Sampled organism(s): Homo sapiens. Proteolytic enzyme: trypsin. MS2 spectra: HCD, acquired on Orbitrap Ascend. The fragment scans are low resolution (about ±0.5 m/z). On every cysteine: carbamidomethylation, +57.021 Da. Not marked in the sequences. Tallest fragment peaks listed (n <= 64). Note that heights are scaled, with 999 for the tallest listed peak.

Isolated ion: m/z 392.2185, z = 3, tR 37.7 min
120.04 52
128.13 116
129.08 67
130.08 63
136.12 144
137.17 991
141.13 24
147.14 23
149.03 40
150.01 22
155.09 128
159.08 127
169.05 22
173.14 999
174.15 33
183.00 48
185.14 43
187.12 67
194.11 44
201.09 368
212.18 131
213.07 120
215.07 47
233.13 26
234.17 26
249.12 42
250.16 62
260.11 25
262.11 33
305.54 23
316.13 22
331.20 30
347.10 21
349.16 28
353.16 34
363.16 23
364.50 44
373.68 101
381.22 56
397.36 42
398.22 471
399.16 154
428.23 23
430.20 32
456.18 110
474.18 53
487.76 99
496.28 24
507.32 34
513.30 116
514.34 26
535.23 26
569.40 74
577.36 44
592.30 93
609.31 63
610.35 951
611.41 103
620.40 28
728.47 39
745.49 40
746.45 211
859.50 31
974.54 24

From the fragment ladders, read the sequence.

A neutral mass of 1173.634 Da follows from the precursor at m/z 392.2185 with charge 3+.

y ions, from the C-terminus, starting at water plus a proton (19.018):
y? 155.09: +136.07 = a gap, left open
y? 212.18: +57.09 = G
y? 398.22: +186.04 = W
y? 513.30: +115.08 = D
y? 610.35: +97.05 = P
y? 746.45: +136.10 = a gap, left open
y? 859.50: +113.05 = L/I
y? 974.54: +115.04 = D
MH+ exceeds the last y ion by 200.10, corresponding to maybe A + E, or L/I + S, or T + V; order not shown

b series, N-terminal residue first, counted from a proton (1.007):
b2 201.09: +200.08 = maybe A + E, or L/I + S, or T + V; order not shown
b3 316.13: +115.04 = D

These singly charged ions give only part of the sequence: <200.08>DL<136.10>PDWG<136.07>. Mass does not tell L from I, so L stands for either.

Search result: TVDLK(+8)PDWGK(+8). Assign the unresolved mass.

200.08: TV, 200.116 by calculation
136.10: K(+8), 136.109 by calculation
136.07: K(+8), 136.109 by calculation
Its calculated mass is 1173.636 Da, and the precursor gives 1173.634.

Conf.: very high
Labelled peaks:
y1-H2O: 137.17
y1: 155.09
imm. W: 159.08
a2: 173.14
b2: 201.09
y2: 212.18
b3: 316.13
y6++: 373.68
y3: 398.22
y3 iso1: 399.16
y8++: 487.76
y4-NH3: 496.28
y4: 513.30
y4 iso1: 514.34
y5-H2O: 592.30
y5: 610.35
y5 iso1: 611.41
y6-H2O: 728.47
y6: 746.45
y7: 859.50
y8: 974.54